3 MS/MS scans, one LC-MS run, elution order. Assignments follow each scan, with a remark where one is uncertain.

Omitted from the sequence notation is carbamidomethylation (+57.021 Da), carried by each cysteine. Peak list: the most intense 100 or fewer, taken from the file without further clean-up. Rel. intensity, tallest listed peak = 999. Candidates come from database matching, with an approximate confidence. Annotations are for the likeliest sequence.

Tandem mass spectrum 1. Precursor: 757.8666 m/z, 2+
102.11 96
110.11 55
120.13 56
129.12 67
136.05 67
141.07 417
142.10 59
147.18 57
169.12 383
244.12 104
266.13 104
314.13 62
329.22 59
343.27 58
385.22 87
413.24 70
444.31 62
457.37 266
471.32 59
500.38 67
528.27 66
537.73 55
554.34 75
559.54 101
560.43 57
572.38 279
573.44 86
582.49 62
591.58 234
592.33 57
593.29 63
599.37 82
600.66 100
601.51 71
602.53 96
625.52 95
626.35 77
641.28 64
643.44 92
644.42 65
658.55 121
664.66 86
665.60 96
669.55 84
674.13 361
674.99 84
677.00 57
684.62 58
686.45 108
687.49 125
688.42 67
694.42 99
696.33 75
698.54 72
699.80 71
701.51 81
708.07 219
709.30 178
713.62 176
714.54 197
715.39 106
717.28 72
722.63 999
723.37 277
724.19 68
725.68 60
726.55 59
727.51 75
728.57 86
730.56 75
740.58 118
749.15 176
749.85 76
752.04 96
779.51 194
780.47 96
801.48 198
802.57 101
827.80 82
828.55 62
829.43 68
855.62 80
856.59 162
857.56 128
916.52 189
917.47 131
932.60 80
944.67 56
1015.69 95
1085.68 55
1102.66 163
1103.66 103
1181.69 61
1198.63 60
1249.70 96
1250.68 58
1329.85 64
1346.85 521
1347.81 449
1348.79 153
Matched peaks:
| m/z | ion |
|---|---|
| 722.63 | y(13)++ |
| 1346.85 | y(12)+ |
| 1347.81 | y(12)+ isotope |
| 141.07 | a(2)+ |
| 169.12 | b(2)+ |
| 674.13 | y(12)++ |
| 572.38 | y(5)+ |
| 457.37 | y(4)+ |
| 801.48 | y(7)+ |
| 714.54 | b(7)+ |
| 916.52 | y(8)+ |
| 749.15 | precursor-H2O++ |
| 1102.66 | y(10)+ |
| 917.47 | y(8)+ isotope |
| 687.49 | y(6)+ |
| 715.39 | b(7)+ isotope |
| 266.13 | b(3)+ |
| 244.12 | y(2)+ |
| 1103.66 | y(10)+ isotope |
| 802.57 | y(7)+ isotope |
| 1249.70 | y(11)+ |
| 625.52 | y(11)++ |
| 1015.69 | y(9)+ |
| 385.22 | a(4)+ |
| 573.44 | y(5)+ isotope |
| 599.37 | b(6)+ |
| 696.33 | b(7)-H2O+ |
| 554.34 | y(5)-H2O+ |
| 413.24 | b(4)+ |
| 500.38 | b(5)+ |
| 129.12 | y(1)-H2O+ |
| 688.42 | y(6)+ isotope |
| 1329.85 | y(12)-NH3+ |
| 828.55 | b(8)+ |
| 1250.68 | y(11)+ isotope |
| 147.18 | y(1)+ |
| 120.13 | immonium F |
| 1085.68 | y(10)-NH3+ |
Possible identities: {"APPFSVDNN[Deamidated]DGRPK": 0.50, "APPFSVDN[Deamidated]NDGRPK": 0.45}
The peaks do not settle the modification site.
Protein: Uncharacterized protein (TGME49_266630, A0A125YLZ6) | Organism: Toxoplasma gondii

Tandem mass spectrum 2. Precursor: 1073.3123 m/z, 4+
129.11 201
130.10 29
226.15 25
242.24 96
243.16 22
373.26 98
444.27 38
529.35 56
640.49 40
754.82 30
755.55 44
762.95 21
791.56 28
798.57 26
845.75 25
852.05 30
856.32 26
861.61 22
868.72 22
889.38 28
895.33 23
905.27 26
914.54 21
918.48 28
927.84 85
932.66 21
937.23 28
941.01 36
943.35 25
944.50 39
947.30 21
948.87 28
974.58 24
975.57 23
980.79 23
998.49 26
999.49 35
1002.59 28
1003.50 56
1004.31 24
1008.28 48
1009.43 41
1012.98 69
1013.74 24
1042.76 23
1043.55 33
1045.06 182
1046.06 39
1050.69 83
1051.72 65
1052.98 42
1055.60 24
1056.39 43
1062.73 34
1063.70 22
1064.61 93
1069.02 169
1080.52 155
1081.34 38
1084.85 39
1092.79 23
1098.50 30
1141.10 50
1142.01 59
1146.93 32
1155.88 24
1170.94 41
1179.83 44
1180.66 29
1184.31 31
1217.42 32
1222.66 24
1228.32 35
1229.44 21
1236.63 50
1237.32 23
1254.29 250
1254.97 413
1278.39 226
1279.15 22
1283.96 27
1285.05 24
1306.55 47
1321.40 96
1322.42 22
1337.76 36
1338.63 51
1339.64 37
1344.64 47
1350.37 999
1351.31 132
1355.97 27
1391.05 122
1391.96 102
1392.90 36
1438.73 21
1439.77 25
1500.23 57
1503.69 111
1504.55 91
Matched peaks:
| m/z | ion |
|---|---|
| 1254.29 | y(35)+++ |
| 129.11 | y(1)-H2O+ |
| 1080.52 | b(10)-H2O+ or b(30)+++ |
| 1391.05 | y(26)++ |
| 1503.69 | y(28)++ |
| 373.26 | y(3)+ |
| 242.24 | b(2)+ |
| 1064.61 | y(30)+++ |
| 927.84 | y(26)+++ |
| 1050.69 | y(10)+ |
| 1051.72 | y(10)+ isotope |
| 529.35 | b(5)+ |
| 640.49 | y(6)+ |
| 1228.32 | y(23)++ |
| 1098.50 | b(10)+ |
Possible identities: {"LKSEAPLEETGKPKPEVDTLETSATRVDTDPEALGPLPEK via the M+2 peak": 0.98}
Mods: none | Formula: C186H307N47O68 | Explained intensity: 24% | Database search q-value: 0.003 | Protein: RRM domain-containing protein (TGME49_230160, S8GKG7) | Organism: Toxoplasma gondii

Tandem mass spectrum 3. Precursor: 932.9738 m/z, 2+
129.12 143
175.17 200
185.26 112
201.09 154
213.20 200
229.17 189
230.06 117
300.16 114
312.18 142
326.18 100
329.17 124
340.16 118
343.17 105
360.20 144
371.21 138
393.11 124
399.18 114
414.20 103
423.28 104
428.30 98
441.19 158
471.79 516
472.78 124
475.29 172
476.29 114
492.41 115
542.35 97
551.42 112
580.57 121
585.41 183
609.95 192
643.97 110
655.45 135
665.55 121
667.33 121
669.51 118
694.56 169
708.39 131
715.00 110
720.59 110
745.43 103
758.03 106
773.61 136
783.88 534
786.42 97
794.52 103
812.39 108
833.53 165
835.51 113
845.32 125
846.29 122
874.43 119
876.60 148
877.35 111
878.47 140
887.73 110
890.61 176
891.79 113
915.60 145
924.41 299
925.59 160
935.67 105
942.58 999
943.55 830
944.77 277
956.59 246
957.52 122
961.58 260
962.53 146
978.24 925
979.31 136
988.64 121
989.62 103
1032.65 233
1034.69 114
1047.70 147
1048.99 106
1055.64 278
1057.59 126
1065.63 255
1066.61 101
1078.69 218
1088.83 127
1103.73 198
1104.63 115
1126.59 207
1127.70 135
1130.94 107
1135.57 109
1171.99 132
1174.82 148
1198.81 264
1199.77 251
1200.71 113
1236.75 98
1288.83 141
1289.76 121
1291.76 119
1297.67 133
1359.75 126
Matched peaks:
| m/z | ion |
|---|---|
| 783.88 | y(16)++ |
| 1055.64 | y(9)+ |
| 956.59 | y(8)+ |
| 1126.59 | y(10)+ |
| 175.17 | y(1)+ |
| 890.61 | b(12)-H2O+ |
| 694.56 | y(6)+ |
| 1127.70 | y(10)+ isotope |
| 1297.67 | y(12)+ |
| 957.52 | y(8)+ isotope |
| 492.41 | b(7)-H2O+ |
| 891.79 | b(12)-H2O+ isotope |
Possible identities: {"GLAGPGGGGNAVYVDASFVR via the M+1 peak": 0.75}

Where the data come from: The sample was taken from Toxoplasma gondii. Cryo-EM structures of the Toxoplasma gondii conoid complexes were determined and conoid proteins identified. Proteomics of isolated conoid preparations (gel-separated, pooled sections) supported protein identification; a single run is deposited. Protease: trypsin. Run on Orbitrap Eclipse. The fragment scans are low resolution (about ±0.5 m/z).